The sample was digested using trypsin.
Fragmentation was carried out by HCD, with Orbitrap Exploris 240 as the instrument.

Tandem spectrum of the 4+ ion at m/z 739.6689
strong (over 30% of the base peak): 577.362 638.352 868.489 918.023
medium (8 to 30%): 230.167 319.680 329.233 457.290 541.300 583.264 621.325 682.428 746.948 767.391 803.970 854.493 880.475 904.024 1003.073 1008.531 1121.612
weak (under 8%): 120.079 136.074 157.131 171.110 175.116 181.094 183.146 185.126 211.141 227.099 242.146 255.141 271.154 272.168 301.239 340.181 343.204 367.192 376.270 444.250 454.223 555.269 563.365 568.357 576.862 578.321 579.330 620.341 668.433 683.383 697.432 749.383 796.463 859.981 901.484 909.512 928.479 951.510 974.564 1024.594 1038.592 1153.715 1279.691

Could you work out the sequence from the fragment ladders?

Neutral mass 2954.646 Da (precursor m/z 739.6689, 4+).

y ions: C-terminus first, starting mass water plus a proton (19.018):
y1 175.116: +156.098 = R
y2 272.168: +97.052 = P
y3 343.204: +71.036 = A
y4 444.250: +101.046 = T
y5 541.300: +97.050 = P
y6 638.352: +97.052 = P
y7 767.391: +129.039 = E
y8 880.475: +113.084 = L/I
y9 951.510: +71.035 = A
y10 1008.531: +57.021 = G
y11 1121.612: +113.081 = L/I
Spacing between the final y ion and MH+: 1834.04 = a gap of unknown composition

b ions, from the N-terminus, starting at a proton (1.007):
b1 329.233: +328.226 = V with the terminal +229.16
b2 457.290: +128.057 = Q
b4 683.383: +226.093 = a gap that fits E + P (order open)
b5 796.463: +113.080 = L/I
b6 1153.715: +357.252 = K(+229.16)

Across the two ladders, b 1153.715 to the complement of y 1121.612: 681.33 = a gap of unknown composition

From these steps alone: (+229.16)-VQ[226.093]LK(+229.16)[681.33]LGALEPPTAPR. Read L as L or I.

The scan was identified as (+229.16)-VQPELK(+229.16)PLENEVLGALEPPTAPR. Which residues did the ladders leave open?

The gap of 226.093 is PE, calculated 226.095.
The gap of 681.33 is PLENEV, calculated 681.333.
Peptide mass: 2954.685 Da (calculated).

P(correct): 99%
Interpreted peaks: y6 = 638.352, b11^2+ = 868.489, b6^2+ = 577.362, b12^2+ = 918.023, b2 = 457.290, y5 = 541.300, b10^2+ = 803.970, y6^2+ = 319.680, y10 = 1008.531, b14^2+ = 1003.073, y7 = 767.391, cleaved tag = 230.167, b9^2+ = 746.948, b1 = 329.233, internal PLENE = 583.264, b8^2+ = 682.428, y8 = 880.475, y11 = 1121.612, y6-NH3 = 621.325, y5^2+ = 271.154, y2-NH3 = 255.141, b13^2+ = 974.564, b4 = 683.383, y2 = 272.168, b15^2+ = 1038.592, internal PPTA = 367.192, internal PELK(+229.16) = 697.432, y4 = 444.250, internal LGA = 242.146, b12-NH3^2+ = 909.512, a1 = 301.239, b5 = 796.463, internal LG = 171.110, internal PLEN = 454.223, internal PEL = 340.181, y9 = 951.510, b6 = 1153.715, b6-H2O^2+ = 568.357, internal PL = 211.141, internal AL-CO = 157.131, y3 = 343.204, internal PL-CO = 183.146, y6-H2O = 620.341, y7-H2O = 749.383, b11-NH3^2+ = 859.981, y1 = 175.116, internal AL = 185.126, internal PE = 227.099